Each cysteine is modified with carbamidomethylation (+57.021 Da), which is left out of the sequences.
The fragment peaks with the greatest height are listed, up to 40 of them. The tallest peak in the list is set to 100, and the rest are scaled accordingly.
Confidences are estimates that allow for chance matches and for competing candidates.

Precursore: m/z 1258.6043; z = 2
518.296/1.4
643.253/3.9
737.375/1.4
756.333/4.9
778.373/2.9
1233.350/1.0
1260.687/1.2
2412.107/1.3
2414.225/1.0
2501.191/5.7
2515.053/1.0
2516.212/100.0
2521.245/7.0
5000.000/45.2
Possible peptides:
1. FNDEHIPDSPFNVLIGSPFGDAK: 0.60
Peak annotations: 643.253 is b5, 756.333 is b6, 778.373 is y8, 2516.212 is precursor

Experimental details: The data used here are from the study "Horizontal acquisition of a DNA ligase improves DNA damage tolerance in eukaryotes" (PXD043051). Organism: Adineta vaga. Sample details: material: whole animal soluble protein extract. The proteins were cleaved with trypsin. Tandem mass spectra were obtained on timsTOF Pro.